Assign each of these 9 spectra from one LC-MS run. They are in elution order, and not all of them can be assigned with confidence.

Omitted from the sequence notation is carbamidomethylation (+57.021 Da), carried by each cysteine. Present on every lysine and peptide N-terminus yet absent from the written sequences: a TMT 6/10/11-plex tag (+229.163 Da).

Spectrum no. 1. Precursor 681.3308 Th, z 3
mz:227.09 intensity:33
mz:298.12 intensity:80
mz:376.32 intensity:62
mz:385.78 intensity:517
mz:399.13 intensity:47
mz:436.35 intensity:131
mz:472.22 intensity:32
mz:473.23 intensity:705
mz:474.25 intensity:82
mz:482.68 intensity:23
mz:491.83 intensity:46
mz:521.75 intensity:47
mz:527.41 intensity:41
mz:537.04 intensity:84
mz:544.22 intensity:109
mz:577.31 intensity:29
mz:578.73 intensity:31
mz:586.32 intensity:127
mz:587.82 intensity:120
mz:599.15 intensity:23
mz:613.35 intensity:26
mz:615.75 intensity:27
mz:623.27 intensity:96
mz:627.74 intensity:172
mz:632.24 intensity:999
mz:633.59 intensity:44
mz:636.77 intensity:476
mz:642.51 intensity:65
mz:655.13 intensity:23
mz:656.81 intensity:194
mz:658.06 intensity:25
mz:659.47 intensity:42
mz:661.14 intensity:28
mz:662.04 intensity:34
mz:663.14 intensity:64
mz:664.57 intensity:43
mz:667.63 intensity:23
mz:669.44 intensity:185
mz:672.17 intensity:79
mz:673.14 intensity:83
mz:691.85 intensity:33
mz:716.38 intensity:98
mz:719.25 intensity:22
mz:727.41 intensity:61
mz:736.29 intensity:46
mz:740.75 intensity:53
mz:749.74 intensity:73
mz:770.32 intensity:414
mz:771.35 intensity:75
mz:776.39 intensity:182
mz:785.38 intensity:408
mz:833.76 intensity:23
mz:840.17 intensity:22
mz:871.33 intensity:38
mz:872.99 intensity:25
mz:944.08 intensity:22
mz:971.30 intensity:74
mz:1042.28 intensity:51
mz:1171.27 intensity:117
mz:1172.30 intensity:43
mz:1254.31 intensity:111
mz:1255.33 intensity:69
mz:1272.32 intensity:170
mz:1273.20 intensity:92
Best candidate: TASEGS(ph)EAETPEAPK
Est. probability: 65%
Could also be: TAS(ph)EGSEAETPEAPK (25%); T(ph)ASEGSEAETPEAPK (5%)
Assigned peaks under the best match:
mz,ion
376.32,y1+
385.78,y5++
436.35,y6++
473.23,y2+
474.25,y2+ iso1
521.75,b8++
537.04,b9-H3PO4++
544.22,y3+
586.32,b9++
587.82,b10-H3PO4++
627.74,b10-H2O++
636.77,b10++
673.14,y4+
736.29,b13-H3PO4++
749.74,b12++
770.32,y5+
771.35,y5+ iso1
776.39,b13-H2O++
785.38,b13++
833.76,b14++
871.33,y6+
971.30,b7+
1042.28,b8+
1171.27,b9+
1172.30,b9+ iso1
1254.31,b10-H2O+
1255.33,b10-H2O+ iso1
1272.32,b10+
1273.20,b10+ iso1

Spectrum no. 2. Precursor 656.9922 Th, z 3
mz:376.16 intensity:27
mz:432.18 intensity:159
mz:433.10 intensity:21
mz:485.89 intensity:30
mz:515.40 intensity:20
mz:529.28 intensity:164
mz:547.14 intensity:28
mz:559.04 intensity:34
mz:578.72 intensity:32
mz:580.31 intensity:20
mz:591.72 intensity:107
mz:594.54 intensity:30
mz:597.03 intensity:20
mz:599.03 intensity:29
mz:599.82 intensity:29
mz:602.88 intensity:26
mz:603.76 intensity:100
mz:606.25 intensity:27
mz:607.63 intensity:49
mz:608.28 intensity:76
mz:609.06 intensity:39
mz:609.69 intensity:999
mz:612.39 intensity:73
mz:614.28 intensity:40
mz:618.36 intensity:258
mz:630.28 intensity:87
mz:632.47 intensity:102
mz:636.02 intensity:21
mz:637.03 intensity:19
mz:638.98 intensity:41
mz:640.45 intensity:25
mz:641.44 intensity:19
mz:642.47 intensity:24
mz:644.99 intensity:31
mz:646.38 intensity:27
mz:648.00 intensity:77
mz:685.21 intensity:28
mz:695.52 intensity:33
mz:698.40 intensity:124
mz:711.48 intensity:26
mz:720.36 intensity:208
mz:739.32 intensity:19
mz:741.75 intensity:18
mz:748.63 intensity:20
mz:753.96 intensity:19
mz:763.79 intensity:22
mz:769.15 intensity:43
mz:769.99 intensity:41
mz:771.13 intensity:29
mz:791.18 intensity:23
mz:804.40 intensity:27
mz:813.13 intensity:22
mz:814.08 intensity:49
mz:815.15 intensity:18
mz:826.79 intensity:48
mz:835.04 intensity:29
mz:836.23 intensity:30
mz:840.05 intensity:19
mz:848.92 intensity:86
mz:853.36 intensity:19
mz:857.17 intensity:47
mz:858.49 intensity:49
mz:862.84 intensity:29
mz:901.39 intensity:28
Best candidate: TGPSLSERPTS(ph)DSVAR
Est. probability: 70%
Could also be: TGPSLSERPT(ph)SDSVAR (25%)
Assigned peaks under the best match:
mz,ion
432.18,y4+
433.10,y4+ iso1
529.28,b8++ or y5-H2O+
720.36,b12-H3PO4++
848.92,b15-H3PO4++
901.39,b7+

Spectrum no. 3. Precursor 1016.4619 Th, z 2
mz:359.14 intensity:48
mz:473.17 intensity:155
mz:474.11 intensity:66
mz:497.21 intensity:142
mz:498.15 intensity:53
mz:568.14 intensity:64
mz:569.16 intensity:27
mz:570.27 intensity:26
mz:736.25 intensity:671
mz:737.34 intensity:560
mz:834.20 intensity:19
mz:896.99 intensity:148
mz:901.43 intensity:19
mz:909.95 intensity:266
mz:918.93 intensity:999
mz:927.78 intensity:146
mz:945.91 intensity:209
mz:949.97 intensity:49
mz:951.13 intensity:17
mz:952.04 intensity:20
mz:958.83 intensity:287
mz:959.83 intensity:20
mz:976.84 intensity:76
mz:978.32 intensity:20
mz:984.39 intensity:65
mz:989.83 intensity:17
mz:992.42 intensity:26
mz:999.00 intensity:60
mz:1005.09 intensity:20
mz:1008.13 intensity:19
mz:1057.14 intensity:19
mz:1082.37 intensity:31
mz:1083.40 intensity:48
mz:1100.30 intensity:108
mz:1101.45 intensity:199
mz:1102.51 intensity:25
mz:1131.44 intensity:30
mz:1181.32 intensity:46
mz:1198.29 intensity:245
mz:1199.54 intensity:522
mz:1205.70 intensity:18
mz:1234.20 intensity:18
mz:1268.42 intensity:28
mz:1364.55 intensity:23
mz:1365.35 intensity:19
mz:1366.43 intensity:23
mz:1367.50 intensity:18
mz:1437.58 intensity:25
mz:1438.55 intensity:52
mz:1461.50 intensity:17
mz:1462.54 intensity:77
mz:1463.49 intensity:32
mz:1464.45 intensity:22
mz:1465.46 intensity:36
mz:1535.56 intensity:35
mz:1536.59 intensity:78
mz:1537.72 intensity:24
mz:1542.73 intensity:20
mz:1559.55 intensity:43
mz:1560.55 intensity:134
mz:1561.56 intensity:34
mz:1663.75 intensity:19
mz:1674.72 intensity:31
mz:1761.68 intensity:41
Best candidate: ENPPS(ph)PPTS(ph)PAAPQPR
Est. probability: 90%
Could also be: ENPPS(ph)PPT(ph)SPAAPQPR (5%)
Intensity explained: 32%; Residues whose order the peaks leave open: P4-P6, P7-A11, P13-R16
Assigned peaks under the best match:
mz,ion
359.14,b1+
473.17,b2+
474.11,b2+ iso1
497.21,y4+
498.15,y4+ iso1
568.14,y5+
569.16,y5+ iso1
570.27,b3+
736.25,y7+ or b5-H3PO4+
1083.40,y10-H2O+
1101.45,y10+
1102.51,y10+ iso1
1198.29,y11+ or b9-H3PO4+
1268.42,a9+
1364.55,y13-H3PO4+
1365.35,y13-H3PO4+ iso1
1366.43,b11-H3PO4+
1367.50,b11-H3PO4+ iso1
1437.58,b12-H3PO4+
1462.54,y13+
1463.49,y13+ iso1
1535.56,b12+
1559.55,y14+

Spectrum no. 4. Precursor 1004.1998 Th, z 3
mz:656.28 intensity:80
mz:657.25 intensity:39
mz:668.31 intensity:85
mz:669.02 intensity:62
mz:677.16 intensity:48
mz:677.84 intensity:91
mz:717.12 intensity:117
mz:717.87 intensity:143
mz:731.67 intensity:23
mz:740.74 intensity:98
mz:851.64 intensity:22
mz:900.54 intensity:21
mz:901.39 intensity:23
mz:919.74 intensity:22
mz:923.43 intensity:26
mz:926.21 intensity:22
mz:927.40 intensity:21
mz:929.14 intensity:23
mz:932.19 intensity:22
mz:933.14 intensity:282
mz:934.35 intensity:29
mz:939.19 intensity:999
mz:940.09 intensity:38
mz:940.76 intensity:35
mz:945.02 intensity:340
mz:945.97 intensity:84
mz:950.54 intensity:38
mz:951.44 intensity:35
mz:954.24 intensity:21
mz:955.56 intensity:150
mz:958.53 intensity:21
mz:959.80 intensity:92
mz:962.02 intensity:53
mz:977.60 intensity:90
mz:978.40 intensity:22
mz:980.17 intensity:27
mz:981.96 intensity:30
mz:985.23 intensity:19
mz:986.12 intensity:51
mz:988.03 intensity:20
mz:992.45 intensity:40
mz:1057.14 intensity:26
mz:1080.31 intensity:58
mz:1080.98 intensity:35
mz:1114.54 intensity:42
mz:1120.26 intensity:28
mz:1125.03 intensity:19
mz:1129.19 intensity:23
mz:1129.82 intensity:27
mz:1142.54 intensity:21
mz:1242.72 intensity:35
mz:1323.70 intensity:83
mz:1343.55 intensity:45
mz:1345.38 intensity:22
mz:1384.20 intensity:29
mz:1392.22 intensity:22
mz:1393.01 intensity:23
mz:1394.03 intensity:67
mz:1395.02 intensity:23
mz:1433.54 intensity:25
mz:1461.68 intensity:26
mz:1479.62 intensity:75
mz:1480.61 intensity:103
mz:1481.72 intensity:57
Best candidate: KS(ph)PVGKS(ph)PPATGSAYGSSQK
Est. probability: 65%
Could also be: KS(ph)PVGKSPPATGSAYGSS(ph)QK (5%); KS(ph)PVGKSPPATGSAYGS(ph)SQK (5%)
Assigned peaks under the best match:
mz,ion
656.28,b2-H3PO4+
657.25,b2-H3PO4+ iso1
717.87,b7-H3PO4++
740.74,y13++
900.54,b11-H3PO4++
929.14,b12-H3PO4++
950.54,b4+
1057.14,b14++
1129.19,y18++
1479.62,y13+

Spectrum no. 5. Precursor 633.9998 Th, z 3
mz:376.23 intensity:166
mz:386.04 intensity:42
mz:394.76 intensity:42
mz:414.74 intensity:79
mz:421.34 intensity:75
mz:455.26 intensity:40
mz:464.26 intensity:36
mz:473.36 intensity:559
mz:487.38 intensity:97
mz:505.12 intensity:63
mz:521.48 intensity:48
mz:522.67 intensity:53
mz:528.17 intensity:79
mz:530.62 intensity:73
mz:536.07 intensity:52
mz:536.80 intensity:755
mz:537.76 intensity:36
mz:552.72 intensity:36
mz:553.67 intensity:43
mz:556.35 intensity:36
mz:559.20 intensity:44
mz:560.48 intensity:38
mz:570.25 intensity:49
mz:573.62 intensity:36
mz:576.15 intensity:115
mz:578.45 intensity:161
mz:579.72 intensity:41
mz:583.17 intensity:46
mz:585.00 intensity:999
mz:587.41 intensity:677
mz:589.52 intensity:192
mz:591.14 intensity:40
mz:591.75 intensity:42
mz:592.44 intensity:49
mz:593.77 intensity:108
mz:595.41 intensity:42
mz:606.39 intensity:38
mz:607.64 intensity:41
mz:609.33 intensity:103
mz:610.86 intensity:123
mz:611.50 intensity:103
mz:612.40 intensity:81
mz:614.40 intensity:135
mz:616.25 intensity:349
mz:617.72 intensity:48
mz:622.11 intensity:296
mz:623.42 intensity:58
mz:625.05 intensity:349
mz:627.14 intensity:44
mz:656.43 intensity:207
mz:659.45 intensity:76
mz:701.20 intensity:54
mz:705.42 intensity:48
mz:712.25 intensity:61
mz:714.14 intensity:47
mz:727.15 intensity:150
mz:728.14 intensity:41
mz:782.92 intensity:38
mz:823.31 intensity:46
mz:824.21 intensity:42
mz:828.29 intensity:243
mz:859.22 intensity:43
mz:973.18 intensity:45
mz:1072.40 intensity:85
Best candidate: SPSSLSANVTSS(ph)PK
Est. probability: 60%
Could also be: SPSSLSANVTS(ph)SPK (30%)
Assigned peaks under the best match:
mz,ion
376.23,y1+
473.36,y2+
487.38,b8++
536.80,b9++
570.25,b4-H2O+
578.45,b10-H2O++
587.41,b10++
622.11,b11-H2O++ or y3-H2O+
701.20,b5+
727.15,y4+
728.14,y4+ iso1
828.29,y5+
1072.40,b9+

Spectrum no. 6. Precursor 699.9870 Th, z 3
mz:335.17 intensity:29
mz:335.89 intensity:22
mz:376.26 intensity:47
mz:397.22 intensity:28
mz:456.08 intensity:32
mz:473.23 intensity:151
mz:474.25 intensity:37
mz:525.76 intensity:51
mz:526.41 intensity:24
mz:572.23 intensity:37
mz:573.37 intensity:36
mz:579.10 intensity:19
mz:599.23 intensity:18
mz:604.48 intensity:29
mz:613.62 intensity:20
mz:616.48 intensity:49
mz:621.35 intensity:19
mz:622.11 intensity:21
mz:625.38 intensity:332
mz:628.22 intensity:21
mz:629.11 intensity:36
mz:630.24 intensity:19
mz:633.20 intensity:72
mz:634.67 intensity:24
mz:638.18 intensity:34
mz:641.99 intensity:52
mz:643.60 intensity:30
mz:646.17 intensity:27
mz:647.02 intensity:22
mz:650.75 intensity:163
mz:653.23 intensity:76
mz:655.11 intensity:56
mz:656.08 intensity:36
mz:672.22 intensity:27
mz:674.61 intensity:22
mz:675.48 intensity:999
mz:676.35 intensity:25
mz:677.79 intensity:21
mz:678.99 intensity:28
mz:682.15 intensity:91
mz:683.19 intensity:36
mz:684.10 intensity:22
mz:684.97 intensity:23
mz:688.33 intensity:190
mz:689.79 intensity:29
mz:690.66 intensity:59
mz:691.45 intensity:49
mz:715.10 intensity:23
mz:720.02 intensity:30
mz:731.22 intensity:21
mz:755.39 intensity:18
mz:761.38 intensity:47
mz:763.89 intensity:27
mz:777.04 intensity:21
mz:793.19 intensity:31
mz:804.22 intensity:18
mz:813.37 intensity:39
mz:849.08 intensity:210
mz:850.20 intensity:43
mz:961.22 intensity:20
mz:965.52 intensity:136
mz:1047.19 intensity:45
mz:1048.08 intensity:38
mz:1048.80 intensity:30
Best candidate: S(ph)PPEEPPDFCCPK
Est. probability: 99%
Could also be: none close
Intensity explained: 23%; Residues whose order the peaks leave open: S1-E4, P6-F9
Assigned peaks:
mz,ion
376.26,y1+
473.23,y2+
474.25,y2+ iso1
625.38,y8++
633.20,y3+
689.79,y9++
793.19,y4+
849.08,b5+
850.20,b5+ iso1

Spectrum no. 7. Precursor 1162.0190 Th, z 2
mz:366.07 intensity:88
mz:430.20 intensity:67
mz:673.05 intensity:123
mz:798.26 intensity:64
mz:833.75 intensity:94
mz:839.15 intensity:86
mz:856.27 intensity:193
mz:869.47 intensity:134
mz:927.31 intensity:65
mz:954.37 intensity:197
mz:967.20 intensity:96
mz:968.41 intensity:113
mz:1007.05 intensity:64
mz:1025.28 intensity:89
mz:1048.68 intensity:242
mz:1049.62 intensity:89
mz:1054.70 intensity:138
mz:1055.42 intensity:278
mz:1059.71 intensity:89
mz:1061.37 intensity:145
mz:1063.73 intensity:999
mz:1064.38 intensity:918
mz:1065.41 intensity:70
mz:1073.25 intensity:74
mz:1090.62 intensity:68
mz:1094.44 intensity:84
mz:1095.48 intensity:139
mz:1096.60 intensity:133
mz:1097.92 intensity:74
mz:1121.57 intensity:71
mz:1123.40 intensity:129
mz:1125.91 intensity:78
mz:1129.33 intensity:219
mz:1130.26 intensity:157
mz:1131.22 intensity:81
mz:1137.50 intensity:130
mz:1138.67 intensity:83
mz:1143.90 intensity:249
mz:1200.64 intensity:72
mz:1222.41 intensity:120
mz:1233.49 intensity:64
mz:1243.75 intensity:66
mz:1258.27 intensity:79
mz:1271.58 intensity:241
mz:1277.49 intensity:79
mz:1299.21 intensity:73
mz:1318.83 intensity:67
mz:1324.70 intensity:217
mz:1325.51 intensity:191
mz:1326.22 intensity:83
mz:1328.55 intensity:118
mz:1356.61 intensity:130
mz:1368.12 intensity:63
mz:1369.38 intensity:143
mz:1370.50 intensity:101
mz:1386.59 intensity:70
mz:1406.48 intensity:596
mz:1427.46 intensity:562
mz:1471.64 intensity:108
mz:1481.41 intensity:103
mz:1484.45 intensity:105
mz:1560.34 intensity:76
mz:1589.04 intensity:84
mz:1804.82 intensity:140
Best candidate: SES(ph)LIDASEDS(ph)QLEAAIR
Est. probability: 50%
Could also be: S(ph)ESLIDASEDS(ph)QLEAAIR (40%)
Assigned peaks under the best match:
mz,ion
430.20,y4+
839.15,b5+
856.27,b6-H3PO4+ or y15++
869.47,y8-H3PO4+
927.31,b7-H3PO4+
954.37,b6+
967.20,y8+
1025.28,b7+
1064.38,y9-H2O+
1094.44,b8-H2O+
1200.64,y11-H3PO4+
1271.58,y12-H3PO4+
1328.55,a10+
1356.61,b10+
1369.38,y12+
1370.50,y12+ iso1
1386.59,y13-H3PO4+
1484.45,y13+

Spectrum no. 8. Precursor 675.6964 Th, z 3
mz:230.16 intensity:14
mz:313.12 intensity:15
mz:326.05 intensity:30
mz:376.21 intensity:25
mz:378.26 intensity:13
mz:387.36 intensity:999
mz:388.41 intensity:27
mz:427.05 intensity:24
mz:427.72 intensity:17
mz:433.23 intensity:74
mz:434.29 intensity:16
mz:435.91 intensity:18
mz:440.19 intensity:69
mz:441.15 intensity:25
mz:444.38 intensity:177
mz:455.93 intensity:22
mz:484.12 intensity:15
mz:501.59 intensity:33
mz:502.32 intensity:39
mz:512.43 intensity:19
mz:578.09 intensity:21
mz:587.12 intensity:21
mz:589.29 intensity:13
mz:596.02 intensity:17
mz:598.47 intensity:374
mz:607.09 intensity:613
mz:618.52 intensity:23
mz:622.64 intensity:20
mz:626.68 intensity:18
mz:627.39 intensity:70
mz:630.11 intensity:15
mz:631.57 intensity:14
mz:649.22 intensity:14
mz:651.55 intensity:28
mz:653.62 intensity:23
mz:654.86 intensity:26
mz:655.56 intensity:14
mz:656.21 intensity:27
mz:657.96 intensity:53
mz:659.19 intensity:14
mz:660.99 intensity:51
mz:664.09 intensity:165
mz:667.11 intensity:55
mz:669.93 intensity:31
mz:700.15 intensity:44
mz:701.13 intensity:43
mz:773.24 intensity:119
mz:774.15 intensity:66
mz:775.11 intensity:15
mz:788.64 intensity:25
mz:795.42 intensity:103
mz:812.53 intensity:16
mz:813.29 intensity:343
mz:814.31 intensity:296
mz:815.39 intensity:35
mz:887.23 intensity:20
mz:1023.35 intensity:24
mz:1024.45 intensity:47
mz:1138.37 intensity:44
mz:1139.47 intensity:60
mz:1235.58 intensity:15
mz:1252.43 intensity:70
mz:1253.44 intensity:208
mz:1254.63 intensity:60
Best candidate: EEVLLPLDNPY(ph)GK
Est. probability: 99%
Could also be: none close
Intensity explained: 55%; Residues whose order the peaks leave open: E1-V3, P6-L7, P10-Y11
Assigned peaks:
mz,ion
376.21,y1+
387.36,y4++
433.23,y2+
434.29,y2+ iso1
444.38,y5++
501.59,y6++
587.12,b3+
607.09,y8++
700.15,b4+
773.24,y4+
774.15,y4+ iso1
795.42,b5-H2O+
813.29,b5+
887.23,y5+
1023.35,b7+
1138.37,b8+
1252.43,b9+

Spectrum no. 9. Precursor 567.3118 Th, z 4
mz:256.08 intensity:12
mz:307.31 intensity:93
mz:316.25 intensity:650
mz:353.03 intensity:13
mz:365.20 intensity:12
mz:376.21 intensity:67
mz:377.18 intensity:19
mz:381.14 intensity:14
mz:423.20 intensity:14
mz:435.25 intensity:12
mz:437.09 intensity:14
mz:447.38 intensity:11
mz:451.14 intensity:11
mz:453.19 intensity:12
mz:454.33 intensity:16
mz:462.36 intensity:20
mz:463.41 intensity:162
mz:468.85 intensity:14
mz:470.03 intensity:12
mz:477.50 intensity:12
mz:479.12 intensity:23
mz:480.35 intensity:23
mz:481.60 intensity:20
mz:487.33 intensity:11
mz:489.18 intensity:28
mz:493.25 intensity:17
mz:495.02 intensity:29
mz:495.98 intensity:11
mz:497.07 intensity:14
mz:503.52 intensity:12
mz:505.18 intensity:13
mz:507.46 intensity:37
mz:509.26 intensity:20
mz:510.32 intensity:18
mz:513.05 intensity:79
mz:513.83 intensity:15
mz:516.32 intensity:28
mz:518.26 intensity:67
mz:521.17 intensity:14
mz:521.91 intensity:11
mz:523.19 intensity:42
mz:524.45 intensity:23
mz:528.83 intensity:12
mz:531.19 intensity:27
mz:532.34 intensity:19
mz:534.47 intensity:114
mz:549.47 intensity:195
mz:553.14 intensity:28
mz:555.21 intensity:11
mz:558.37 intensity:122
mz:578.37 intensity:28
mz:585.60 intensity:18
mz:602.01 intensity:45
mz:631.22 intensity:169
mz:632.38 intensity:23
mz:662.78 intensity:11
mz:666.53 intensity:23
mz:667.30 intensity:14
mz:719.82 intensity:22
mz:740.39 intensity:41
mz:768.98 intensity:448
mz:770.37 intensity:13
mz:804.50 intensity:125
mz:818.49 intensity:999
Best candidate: ILSDVT(ph)HSAVFGVPASK
Est. probability: 40%
Could also be: ILS(ph)DVTHSAVFGVPASK (30%); ILSDVTHS(ph)AVFGVPASK (25%)
Assigned peaks under the best match:
mz,ion
316.25,y4++
376.21,y1+
377.18,y1+ iso1
463.41,y2+
516.32,y3-H2O+
534.47,y3+
553.14,y9++
631.22,y4+
632.38,y4+ iso1
719.82,b12-H3PO4++
768.98,b12++
818.49,b13++

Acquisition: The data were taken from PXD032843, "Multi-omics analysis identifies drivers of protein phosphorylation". The biological source of the sample is Mus musculus. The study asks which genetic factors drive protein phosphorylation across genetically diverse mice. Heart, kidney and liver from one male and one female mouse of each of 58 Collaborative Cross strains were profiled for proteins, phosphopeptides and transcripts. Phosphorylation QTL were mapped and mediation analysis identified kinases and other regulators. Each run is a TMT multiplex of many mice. Recorded for this sample: strain: Collaborative Cross strains (mixed in multiplex); material: liver; treatment: fasted 6 hours; extract: Fe-NTA phosphopeptide enrichment; multiplexed samples: male and female mice of 58 Collaborative Cross strains plus pooled reference. Peptides were generated by digestion with trypsin. Fragment ions were generated by CID. Fragment tolerance: 0.5 m/z.